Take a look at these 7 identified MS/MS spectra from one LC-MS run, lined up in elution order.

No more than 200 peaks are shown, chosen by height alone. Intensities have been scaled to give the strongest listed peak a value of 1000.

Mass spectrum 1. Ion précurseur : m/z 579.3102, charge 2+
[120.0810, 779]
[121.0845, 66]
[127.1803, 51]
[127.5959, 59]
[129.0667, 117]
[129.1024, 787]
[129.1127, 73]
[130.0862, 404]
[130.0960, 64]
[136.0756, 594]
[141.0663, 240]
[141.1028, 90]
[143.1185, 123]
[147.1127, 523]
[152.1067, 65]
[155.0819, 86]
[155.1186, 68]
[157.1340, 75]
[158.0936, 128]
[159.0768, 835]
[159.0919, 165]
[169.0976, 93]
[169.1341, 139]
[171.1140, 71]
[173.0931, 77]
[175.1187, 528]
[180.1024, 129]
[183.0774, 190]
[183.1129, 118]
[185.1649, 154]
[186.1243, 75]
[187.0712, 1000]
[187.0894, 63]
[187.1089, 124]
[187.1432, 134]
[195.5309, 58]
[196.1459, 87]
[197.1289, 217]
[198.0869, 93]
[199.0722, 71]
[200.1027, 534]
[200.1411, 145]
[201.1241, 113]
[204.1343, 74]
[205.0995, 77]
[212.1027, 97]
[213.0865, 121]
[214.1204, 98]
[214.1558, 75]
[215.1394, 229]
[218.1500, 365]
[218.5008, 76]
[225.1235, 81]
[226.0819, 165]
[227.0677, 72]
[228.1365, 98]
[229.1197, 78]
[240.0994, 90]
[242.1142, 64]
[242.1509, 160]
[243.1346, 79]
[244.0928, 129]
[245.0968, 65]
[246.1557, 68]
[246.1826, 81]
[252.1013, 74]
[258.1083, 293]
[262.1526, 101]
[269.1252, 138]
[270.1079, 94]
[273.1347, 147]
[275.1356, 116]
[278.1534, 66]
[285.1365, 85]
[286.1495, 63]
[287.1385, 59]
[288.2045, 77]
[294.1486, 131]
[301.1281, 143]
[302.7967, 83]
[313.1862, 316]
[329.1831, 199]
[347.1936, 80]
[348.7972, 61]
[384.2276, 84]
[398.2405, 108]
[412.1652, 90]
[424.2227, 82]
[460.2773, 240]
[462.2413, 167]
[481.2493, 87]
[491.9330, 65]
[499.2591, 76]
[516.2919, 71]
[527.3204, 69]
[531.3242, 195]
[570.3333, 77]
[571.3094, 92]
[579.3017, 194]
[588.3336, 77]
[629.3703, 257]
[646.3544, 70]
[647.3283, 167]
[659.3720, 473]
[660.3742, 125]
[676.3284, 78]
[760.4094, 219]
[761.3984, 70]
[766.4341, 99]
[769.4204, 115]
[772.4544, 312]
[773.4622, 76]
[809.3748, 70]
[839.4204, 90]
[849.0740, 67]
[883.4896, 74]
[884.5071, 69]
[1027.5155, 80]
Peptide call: DAAQLAQLEAK
Confidence in the match: 99%
Close rivals: none close
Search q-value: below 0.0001 | Organism: Proteus mirabilis
Peak annotations:
mz,ion
147.11,y1 +K
218.15,y2 +A
347.19,y3 +E
460.28,y4 +L
588.33,y5 +Q
659.37,y6 +A
772.45,y7 +L
187.07,b2 +DA
258.11,b3 +A
129.10,y1-H2O
130.09,y1-NH3
200.14,y2-H2O
201.12,y2-NH3
329.18,y3-H2O
571.31,y5-NH3
883.49,y8-NH3
240.10,b3-H2O
159.08,a2
313.19,AQL internal
660.37,y6 iso1
773.46,y7 iso1

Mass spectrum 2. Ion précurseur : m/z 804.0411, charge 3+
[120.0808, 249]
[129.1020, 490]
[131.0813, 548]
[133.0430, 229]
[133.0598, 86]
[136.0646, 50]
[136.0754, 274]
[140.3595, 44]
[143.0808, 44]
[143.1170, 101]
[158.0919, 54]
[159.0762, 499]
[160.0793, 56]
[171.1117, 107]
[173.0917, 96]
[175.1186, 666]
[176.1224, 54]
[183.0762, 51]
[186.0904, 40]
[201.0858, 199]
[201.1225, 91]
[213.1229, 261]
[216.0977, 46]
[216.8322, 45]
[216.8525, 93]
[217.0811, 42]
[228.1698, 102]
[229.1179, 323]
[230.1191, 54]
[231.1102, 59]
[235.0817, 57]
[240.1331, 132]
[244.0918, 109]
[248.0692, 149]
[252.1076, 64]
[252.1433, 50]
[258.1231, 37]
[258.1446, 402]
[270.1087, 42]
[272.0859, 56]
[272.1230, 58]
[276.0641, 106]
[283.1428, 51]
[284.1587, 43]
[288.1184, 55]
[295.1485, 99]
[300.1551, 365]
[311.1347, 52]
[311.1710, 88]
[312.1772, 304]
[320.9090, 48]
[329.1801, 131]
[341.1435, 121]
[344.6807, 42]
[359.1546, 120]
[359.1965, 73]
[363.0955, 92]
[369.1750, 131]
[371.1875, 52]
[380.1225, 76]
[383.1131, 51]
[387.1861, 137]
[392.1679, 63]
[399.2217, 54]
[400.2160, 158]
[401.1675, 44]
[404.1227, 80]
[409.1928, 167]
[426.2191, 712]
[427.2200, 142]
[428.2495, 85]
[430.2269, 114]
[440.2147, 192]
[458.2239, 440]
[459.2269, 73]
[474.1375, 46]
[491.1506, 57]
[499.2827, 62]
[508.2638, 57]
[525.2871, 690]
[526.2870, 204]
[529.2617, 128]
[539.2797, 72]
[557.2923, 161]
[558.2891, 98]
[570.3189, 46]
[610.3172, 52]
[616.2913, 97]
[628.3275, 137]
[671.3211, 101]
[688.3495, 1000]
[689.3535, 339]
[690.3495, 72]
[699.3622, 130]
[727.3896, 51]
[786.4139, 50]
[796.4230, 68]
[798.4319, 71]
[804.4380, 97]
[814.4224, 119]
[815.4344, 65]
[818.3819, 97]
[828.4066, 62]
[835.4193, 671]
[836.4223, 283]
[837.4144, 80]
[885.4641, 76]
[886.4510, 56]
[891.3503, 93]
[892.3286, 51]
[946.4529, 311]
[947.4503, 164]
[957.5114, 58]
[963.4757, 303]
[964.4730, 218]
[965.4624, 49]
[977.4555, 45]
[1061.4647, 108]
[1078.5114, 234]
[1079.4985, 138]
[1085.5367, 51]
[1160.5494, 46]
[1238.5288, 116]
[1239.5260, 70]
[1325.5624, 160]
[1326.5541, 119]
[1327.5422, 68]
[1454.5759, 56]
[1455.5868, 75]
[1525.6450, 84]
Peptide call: SAVEAVKEAAESC(cam)DQFYVNHR
Confidence in the match: 99%
Close rivals: none close
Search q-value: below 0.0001 | Organism: Proteus mirabilis
Peak annotations:
mz,ion
175.12,y1 +R
312.18,y2 +H
426.22,y3 +N
525.29,y4 +V
688.35,y5 +Y
344.68,y5++
835.42,y6 +F
963.48,y7 +Q
1078.51,y8 +D
1238.53,y9 +C(cam)
1325.56,y10 +S
1525.65,y12 +AE
159.08,b2 +SA
258.14,b3 +V
387.19,b4 +E
458.22,b5 +A
557.29,b6 +V
814.42,b8 +KE
885.46,b9 +A
1085.54,b11 +AE
158.09,y1-NH3
295.15,y2-NH3
409.19,y3-NH3
508.26,y4-NH3
671.32,y5-NH3
946.45,y7-NH3
240.13,b3-H2O
369.18,b4-H2O
440.21,b5-H2O
539.28,b6-H2O
796.42,b8-H2O
131.08,a2
430.23,a5
143.08,AA internal
143.12,AV-CO internal
171.11,AV internal
173.09,EA-CO internal
183.08,EA-H2O internal
201.09,EA internal
201.12,VE-CO internal
216.10,DQ-CO internal
217.08,ES internal
228.17,VK internal
229.12,VE internal
244.09,DQ internal
248.07,SC(cam) internal
252.11,NH internal
270.11,AES-H2O internal
272.12,EAA internal
276.06,C(cam)D internal
288.12,AES internal
300.16,AVE internal
311.17,KEA-H2O internal
329.18,KEA internal
359.15,AAES internal
363.10,SC(cam)D internal
399.22,VEAV internal
400.22,KEAA internal
401.17,EAAE internal
404.12,C(cam)DQ internal
428.25,EAVK internal
491.15,SC(cam)DQ internal
120.08,imm. F
133.04,imm. C(cam)
136.08,imm. Y
160.08,b2 iso1
176.12,y1 iso1
230.12,VE internal iso1
427.22,y3 iso1
459.23,b5 iso1
526.29,y4 iso1
689.35,y5 iso1
836.42,y6 iso1
947.45,y7-NH3 iso1
964.47,y7 iso1
1239.53,y9 iso1

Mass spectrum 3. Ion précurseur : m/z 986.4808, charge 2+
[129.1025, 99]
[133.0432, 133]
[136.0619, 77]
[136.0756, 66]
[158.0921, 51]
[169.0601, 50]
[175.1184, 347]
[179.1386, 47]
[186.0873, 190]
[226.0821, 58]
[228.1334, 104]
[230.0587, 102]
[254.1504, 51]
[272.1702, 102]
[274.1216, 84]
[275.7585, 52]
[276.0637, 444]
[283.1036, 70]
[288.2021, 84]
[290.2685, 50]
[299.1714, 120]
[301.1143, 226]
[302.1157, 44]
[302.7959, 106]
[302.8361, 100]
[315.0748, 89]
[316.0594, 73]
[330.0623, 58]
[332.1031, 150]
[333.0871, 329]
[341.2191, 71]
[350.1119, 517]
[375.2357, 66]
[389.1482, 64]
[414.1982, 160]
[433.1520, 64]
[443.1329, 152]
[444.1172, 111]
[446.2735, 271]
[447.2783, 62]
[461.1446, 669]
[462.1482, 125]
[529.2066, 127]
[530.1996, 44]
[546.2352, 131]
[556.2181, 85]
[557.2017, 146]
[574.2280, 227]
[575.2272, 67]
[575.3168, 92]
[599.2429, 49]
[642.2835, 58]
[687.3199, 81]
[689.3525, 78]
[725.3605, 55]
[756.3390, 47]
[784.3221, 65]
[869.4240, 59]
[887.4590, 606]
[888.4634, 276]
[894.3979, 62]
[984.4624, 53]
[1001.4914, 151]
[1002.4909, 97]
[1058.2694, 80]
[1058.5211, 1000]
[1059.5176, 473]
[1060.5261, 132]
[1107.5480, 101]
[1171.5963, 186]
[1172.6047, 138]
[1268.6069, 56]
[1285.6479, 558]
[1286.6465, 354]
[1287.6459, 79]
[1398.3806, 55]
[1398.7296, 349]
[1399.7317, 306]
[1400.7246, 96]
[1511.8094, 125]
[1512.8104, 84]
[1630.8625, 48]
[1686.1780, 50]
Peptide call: C(cam)DGQIINIGNPTNEASIR
Confidence in the match: 99%
Close rivals: none close
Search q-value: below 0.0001 | Organism: Proteus mirabilis
Peak annotations:
mz,ion
175.12,y1 +R
288.20,y2 +I
375.24,y3 +S
446.27,y4 +A
575.32,y5 +E
689.35,y6 +N
887.46,y8 +PT
1001.49,y9 +N
1058.52,y10 +G
1171.60,y11 +I
1285.65,y12 +N
1398.73,y13 +I
1511.81,y14 +I
276.06,b2 +C(cam)D
333.09,b3 +G
461.14,b4 +Q
574.23,b5 +I
687.32,b6 +I
158.09,y1-NH3
984.46,y9-NH3
1268.61,y12-NH3
315.07,b3-H2O
443.13,b4-H2O
444.12,b4-NH3
556.22,b5-H2O
557.20,b5-NH3
784.32,b7-NH3
133.04,a1
433.15,a4
546.24,a5
186.09,GQ internal
228.13,IN internal
299.17,GQI internal
301.11,DGQ internal
341.22,IIN internal
414.20,DGQI internal
302.12,DGQ internal iso1
447.28,y4 iso1
462.15,b4 iso1
575.23,b5 iso1
888.46,y8 iso1
1002.49,y9 iso1
1059.52,y10 iso1
1060.53,y10 iso2
1172.60,y11 iso1
1286.65,y12 iso1
1287.65,y12 iso2
1399.73,y13 iso1
1400.72,y13 iso2
1512.81,y14 iso1

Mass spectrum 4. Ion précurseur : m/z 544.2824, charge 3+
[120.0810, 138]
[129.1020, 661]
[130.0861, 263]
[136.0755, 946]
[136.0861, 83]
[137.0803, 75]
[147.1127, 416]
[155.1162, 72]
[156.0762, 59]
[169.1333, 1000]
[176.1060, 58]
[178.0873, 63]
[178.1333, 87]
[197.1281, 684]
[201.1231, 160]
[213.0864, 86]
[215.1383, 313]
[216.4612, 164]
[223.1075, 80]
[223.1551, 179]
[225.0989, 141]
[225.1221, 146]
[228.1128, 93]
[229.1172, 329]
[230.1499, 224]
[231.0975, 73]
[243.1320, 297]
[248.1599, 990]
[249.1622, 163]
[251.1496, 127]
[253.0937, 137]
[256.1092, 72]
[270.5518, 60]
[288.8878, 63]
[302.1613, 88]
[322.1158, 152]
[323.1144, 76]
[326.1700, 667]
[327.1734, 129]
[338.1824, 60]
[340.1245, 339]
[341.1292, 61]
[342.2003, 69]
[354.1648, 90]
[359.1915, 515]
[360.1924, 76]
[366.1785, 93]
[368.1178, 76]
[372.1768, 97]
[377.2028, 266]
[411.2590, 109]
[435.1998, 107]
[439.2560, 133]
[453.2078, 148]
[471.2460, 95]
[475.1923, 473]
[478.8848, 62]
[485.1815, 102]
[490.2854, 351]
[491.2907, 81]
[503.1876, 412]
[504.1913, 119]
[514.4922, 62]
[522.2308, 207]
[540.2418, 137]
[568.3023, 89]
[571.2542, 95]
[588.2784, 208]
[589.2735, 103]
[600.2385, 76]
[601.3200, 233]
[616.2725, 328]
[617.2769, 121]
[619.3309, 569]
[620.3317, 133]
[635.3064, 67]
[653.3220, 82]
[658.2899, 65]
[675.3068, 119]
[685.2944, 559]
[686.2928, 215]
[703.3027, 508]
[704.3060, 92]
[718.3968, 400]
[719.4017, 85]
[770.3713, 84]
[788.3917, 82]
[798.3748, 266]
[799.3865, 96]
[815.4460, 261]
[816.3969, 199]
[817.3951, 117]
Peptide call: YSDHISLPVEIETK
Confidence in the match: 99%
Close rivals: none close
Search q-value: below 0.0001 | Organism: Proteus mirabilis
Peak annotations:
mz,ion
147.11,y1 +K
248.16,y2 +T
377.20,y3 +E
490.29,y4 +I
619.33,y5 +E
718.40,y6 +V
815.45,y7 +P
503.19,b4
616.27,b5 +I
703.30,b6 +S
129.10,y1-H2O
130.09,y1-NH3
230.15,y2-H2O
359.19,y3-H2O
601.32,y5-H2O
485.18,b4-H2O
685.29,b6-H2O
798.37,b7-H2O
223.11,a2
475.19,a4
588.28,a5
675.31,a6
169.13,PV-CO internal
197.13,PV internal
201.12,IS internal
213.09,ET-H2O internal
215.14,EI-CO internal
223.16,HI-CO internal
225.10,DH-CO internal
225.12,EI-H2O internal
229.12,VE internal
231.10,ET internal
243.13,EI internal
251.15,HI internal
253.09,DH internal
322.12,SDH-H2O internal
326.17,PVE internal
338.18,HIS internal
340.12,SDH internal
342.20,VEI internal
354.16,EIE-H2O internal
366.18,DHI internal
372.18,EIE internal
411.26,ISLP internal
439.26,LPVE internal
453.21,SDHI internal
471.25,VEIE internal
136.08,imm. Y
137.08,imm. Y iso1
249.16,y2 iso1
327.17,PVE internal iso1
341.13,SDH internal iso1
360.19,y3-H2O iso1
491.29,y4 iso1
504.19,b4 iso1
617.28,b5 iso1
620.33,y5 iso1
686.29,b6-H2O iso1
704.31,b6 iso1
719.40,y6 iso1

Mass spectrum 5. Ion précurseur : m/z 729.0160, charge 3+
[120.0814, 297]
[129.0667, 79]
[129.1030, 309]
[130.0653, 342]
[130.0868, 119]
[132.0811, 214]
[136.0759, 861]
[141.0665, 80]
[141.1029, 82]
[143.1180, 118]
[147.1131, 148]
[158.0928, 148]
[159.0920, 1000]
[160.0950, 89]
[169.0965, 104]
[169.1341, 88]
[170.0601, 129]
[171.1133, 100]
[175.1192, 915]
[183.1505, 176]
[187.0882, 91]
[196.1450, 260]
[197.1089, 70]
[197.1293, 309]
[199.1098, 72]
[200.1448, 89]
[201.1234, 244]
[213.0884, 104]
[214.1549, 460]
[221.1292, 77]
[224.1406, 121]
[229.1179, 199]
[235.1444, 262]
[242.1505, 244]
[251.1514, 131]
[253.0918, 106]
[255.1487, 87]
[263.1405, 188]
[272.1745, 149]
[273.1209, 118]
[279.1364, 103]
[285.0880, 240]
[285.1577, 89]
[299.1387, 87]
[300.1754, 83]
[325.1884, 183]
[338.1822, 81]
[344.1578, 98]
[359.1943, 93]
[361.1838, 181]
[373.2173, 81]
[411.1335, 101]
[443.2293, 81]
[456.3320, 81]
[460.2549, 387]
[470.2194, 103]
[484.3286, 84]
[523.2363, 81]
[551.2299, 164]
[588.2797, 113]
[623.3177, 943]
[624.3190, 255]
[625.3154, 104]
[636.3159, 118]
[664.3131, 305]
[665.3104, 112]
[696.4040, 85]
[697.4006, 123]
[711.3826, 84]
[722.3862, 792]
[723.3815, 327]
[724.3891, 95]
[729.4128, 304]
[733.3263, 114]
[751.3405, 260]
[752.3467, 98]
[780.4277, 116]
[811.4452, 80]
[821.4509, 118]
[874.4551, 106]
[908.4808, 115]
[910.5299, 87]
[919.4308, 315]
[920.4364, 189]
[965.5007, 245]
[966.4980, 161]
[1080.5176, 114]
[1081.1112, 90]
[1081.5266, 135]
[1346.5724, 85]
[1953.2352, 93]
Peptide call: YYSHLSPAWDGSVVYVADR
Confidence in the match: 99%
Close rivals: none close
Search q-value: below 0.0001 | Organism: Proteus mirabilis
Peak annotations:
mz,ion
175.12,y1 +R
361.18,y3 +AD
460.25,y4 +V
623.32,y5 +Y
722.39,y6 +V
821.45,y7 +V
908.48,y8 +S
965.50,y9 +G
1080.52,y10 +D
551.23,b4
664.31,b5 +L
751.34,b6 +S
919.43,b8 +PA
158.09,y1-NH3
273.12,y2-NH3
344.16,y3-NH3
443.23,y4-NH3
733.33,b6-H2O
1346.57,b12-H2O
299.14,a2
636.32,a5
141.10,PA-CO internal
143.12,VA-CO internal
169.10,PA internal
171.11,VA internal
201.12,LS internal
235.14,VY-CO internal
251.15,HL internal
263.14,VY internal
338.18,SHL internal
136.08,imm. Y
159.09,imm. W
160.10,imm. W iso1
624.32,y5 iso1
665.31,b5 iso1
752.35,b6 iso1
920.44,b8 iso1
966.50,y9 iso1
1081.53,y10 iso1

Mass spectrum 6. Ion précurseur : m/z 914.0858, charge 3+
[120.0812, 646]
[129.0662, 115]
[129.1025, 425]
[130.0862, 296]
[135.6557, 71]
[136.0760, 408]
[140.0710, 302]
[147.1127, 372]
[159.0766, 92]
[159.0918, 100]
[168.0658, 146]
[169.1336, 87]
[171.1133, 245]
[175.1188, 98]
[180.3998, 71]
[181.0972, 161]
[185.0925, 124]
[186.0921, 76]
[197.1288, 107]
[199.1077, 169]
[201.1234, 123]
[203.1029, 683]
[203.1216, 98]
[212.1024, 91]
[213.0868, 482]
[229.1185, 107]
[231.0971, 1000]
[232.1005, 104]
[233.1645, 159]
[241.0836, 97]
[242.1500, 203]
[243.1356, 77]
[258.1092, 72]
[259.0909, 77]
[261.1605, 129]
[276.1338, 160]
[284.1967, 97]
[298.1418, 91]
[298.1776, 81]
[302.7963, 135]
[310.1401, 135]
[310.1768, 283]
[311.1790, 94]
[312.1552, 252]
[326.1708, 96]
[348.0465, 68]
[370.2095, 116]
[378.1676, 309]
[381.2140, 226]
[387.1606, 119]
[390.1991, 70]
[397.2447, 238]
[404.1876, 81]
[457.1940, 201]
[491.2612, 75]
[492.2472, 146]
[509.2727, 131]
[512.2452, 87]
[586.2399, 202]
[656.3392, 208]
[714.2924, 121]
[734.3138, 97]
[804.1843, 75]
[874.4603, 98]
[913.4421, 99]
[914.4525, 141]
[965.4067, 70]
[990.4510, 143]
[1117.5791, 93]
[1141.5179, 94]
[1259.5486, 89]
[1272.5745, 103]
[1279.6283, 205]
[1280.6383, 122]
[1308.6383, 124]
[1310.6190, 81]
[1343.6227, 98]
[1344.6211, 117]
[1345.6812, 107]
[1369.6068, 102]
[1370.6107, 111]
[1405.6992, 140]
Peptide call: TEFLFM(ox)DRDSLPTEEEQFQAYK
Confidence in the match: 90%
Close rivals: none close
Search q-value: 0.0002 | Organism: Proteus mirabilis
Peak annotations:
mz,ion
147.11,y1 +K
310.18,y2 +Y
381.21,y3 +A
509.27,y4 +Q
656.34,y5 +F
1272.57,y10
231.10,b2 +TE
378.17,b3 +F
129.10,y1-H2O
130.09,y1-NH3
491.26,y4-H2O
492.25,y4-NH3
213.09,b2-H2O
203.10,a2
171.11,PT-CO internal
181.10,PT-H2O internal
199.11,PT internal
201.12,SL internal
233.16,FL-CO internal
241.08,EE-H2O internal
258.11,EQ internal
259.09,EE internal
261.16,FL internal
276.13,QF internal
298.18,SLP internal
387.16,DRD internal
390.20,EFL internal
457.19,PTEE internal
586.24,PTEEE internal
714.29,PTEEEQ internal
120.08,imm. F
136.08,imm. Y
232.10,b2 iso1
311.18,y2 iso1

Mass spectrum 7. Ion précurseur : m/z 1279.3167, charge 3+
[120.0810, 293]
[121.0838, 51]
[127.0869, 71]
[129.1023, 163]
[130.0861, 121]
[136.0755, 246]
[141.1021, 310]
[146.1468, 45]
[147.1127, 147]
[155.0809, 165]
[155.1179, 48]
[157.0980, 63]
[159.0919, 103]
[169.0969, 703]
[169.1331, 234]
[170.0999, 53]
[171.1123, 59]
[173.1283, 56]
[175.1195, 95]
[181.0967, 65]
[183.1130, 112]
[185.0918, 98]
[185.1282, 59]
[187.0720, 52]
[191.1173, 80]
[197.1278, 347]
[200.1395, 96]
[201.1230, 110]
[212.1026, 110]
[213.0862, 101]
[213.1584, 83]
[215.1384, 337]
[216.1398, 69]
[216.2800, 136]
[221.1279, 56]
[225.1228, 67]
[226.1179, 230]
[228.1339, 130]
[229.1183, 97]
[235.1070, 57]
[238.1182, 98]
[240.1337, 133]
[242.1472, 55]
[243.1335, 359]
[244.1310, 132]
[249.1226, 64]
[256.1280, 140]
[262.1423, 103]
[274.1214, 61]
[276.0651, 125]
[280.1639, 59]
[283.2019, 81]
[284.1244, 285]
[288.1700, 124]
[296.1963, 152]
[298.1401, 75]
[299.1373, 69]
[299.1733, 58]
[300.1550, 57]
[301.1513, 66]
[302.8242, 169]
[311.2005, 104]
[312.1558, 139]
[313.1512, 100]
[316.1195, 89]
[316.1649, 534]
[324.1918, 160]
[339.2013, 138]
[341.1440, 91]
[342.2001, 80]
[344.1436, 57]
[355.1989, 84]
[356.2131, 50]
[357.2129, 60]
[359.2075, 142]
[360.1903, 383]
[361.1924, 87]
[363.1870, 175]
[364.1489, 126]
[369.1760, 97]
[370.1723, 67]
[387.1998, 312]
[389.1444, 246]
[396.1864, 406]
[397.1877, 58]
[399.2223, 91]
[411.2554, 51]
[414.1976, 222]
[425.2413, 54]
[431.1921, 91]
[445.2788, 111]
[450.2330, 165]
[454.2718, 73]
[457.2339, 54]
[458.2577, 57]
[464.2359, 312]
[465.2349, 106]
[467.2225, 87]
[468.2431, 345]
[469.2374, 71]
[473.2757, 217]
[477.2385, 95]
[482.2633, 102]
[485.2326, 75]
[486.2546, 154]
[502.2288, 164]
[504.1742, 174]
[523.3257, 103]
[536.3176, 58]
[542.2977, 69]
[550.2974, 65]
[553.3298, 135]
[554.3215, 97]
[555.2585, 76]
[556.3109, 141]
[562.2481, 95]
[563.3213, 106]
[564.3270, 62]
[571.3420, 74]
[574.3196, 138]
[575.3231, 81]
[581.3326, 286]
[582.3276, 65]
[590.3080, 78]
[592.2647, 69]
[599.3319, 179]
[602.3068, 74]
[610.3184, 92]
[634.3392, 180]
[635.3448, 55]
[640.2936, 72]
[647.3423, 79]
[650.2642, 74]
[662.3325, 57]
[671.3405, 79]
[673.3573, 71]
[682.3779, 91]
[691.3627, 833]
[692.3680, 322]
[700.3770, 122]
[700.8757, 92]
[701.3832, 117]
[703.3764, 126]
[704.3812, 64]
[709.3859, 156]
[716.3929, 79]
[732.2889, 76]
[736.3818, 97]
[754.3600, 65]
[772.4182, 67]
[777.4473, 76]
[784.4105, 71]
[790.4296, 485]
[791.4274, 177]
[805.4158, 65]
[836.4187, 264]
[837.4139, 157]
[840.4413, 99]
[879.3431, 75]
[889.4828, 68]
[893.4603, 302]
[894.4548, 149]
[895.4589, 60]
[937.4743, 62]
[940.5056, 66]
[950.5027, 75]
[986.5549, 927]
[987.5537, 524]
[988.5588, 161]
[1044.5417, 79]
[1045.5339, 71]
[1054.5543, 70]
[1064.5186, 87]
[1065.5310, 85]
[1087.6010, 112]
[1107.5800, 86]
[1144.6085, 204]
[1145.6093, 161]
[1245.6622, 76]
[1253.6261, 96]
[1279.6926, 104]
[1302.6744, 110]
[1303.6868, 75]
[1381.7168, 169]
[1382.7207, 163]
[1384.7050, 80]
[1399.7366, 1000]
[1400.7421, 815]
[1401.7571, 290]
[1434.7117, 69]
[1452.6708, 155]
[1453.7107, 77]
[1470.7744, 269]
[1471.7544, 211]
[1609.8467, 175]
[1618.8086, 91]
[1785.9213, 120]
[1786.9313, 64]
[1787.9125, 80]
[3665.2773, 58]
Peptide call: EIVGSLPVYLTFDIDC(cam)LDPAFAPGTGTPVVGGLTTDK
Confidence in the match: 99%
Close rivals: none close
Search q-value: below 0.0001 | Organism: Proteus mirabilis
Peak annotations:
mz,ion
147.11,y1 +K
262.14,y2 +D
363.19,y3 +T
464.24,y4 +T
634.34,y6 +GL
691.36,y7 +G
790.43,y8 +V
889.48,y9 +V
986.55,y10 +P
1087.60,y11 +T
1144.61,y12 +G
1245.66,y13 +T
1302.67,y14 +G
1399.74,y15 +P
700.38,y15++
1470.77,y16 +A
1785.92,y19 +PAF
893.46,y19++
243.13,b2 +EI
342.20,b3 +V
399.22,b4 +G
486.25,b5 +S
599.33,b6 +L
129.10,y1-H2O
130.09,y1-NH3
244.13,y2-H2O
673.36,y7-H2O
772.42,y8-H2O
387.20,y8-NH3++
1381.72,y15-H2O
836.42,y18-NH3++
225.12,b2-H2O
324.19,b3-H2O
468.24,b5-H2O
581.33,b6-H2O
777.45,b8-H2O
940.51,b9-H2O
215.14,a2
458.26,a5
571.34,a6
127.09,PG-CO internal
141.10,PA-CO internal
155.08,PG internal
157.10,VG internal
169.10,PA internal
169.13,PV-CO internal
171.11,GL internal
173.13,SL-CO internal
183.11,SL-H2O internal
185.09,DP-CO internal
197.13,PV internal
201.12,SL internal
213.09,DP internal
213.16,IV internal
221.13,TF-CO internal
226.12,APG internal
228.13,GGL internal
229.12,DI internal
238.12,PGT-H2O internal
249.12,TF internal
256.13,PGT internal
274.12,C(cam)L internal
276.07,DC(cam) internal
284.12,DPA internal
296.20,PVV internal
313.15,PGTG internal
316.16,PAF internal
344.14,DID internal
355.20,GSLP internal
357.21,IVGS internal
360.19,PVY internal
364.15,TFD internal
414.20,PGTGT internal
431.19,DPAF internal
473.28,LPVY internal
502.23,IDC(cam)L internal
504.17,DIDC(cam) internal
523.33,PVVGGL internal
574.32,PVYLT internal
120.08,imm. F
136.08,imm. Y
121.08,imm. F iso1
170.10,PA internal iso1
216.14,a2 iso1
361.19,PVY internal iso1
465.23,y4 iso1
575.32,PVYLT internal iso1
635.34,y6 iso1
692.37,y7 iso1
700.88,y15++ iso1
701.38,y15++ iso2
791.43,y8 iso1
987.55,y10 iso1
988.56,y10 iso2
1145.61,y12 iso1
1303.69,y14 iso1
1382.72,y15-H2O iso1
1400.74,y15 iso1
1401.76,y15 iso2
1786.93,y19 iso1

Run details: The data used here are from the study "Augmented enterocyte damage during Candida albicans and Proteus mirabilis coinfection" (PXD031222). The study covers Candida albicans and Proteus mirabilis HI4320. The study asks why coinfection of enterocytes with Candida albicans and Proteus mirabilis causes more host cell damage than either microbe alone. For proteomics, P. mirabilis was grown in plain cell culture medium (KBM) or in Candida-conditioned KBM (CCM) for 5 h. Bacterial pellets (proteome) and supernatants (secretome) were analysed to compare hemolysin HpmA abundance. Recorded for this sample: strain: HI4320; medium: KBM cell culture medium; treatment: none (unconditioned medium); time: 5 h. Digestion of the proteins employed trypsin. The experiment used Q Exactive HF as its mass spectrometer.